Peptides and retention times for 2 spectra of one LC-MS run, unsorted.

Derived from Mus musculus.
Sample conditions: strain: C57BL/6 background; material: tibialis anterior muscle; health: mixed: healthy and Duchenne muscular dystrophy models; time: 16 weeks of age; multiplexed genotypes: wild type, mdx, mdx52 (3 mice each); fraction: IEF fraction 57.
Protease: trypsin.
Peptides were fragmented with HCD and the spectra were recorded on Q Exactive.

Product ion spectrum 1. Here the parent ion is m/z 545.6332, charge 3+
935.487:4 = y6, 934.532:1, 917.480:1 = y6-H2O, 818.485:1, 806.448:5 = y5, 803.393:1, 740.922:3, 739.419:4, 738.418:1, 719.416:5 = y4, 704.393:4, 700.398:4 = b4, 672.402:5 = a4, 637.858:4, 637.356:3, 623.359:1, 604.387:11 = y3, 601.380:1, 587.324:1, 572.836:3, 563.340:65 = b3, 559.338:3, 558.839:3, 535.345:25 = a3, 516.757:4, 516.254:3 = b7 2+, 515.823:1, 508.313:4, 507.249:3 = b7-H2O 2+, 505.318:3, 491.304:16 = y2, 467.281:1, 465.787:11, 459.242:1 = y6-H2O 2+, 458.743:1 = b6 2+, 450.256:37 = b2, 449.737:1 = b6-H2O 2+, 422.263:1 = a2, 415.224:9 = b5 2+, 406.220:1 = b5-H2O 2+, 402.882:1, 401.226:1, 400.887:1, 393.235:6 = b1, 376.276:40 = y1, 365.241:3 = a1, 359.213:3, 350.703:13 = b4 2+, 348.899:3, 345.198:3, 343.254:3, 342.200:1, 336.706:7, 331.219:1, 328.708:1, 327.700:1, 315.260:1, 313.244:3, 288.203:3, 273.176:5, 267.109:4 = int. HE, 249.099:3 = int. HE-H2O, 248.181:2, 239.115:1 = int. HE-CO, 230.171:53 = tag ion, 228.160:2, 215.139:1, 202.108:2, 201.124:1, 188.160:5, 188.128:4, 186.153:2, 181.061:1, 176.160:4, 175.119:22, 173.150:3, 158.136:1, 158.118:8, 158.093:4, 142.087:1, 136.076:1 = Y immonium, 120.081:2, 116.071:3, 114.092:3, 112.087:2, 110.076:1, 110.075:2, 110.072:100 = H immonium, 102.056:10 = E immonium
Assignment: [+229.1629]-YGLHESDLDK[+229.1629] - 99%
Retention time: 32.4 min

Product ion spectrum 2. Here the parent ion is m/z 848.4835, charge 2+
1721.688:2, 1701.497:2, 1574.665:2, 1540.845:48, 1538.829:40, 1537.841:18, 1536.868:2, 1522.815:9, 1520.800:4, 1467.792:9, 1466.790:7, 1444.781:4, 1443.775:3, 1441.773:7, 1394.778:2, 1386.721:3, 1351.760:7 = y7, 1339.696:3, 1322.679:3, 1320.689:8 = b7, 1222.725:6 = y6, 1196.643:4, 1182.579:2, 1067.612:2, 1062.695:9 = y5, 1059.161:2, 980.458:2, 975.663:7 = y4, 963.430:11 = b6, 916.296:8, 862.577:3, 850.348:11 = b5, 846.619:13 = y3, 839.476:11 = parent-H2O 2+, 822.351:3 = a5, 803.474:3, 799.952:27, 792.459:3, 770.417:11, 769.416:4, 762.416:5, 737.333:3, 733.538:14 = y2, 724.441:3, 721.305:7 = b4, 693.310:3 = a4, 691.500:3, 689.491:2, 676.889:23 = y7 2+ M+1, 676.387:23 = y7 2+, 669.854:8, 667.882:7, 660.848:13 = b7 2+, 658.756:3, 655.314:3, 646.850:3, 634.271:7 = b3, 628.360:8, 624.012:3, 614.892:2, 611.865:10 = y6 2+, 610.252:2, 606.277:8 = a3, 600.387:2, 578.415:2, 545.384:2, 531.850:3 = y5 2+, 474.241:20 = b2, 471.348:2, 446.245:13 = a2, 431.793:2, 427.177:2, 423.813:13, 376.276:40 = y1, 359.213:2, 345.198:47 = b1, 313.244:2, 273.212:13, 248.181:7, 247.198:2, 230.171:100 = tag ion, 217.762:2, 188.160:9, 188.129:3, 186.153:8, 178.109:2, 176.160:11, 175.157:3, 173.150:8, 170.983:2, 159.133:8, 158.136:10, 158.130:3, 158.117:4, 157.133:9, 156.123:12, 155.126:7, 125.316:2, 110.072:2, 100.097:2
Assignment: [+229.1629]-DEC[+57.0215]SELK[+229.1629]K[+229.1629] - 99%
Retention time: 25.8 min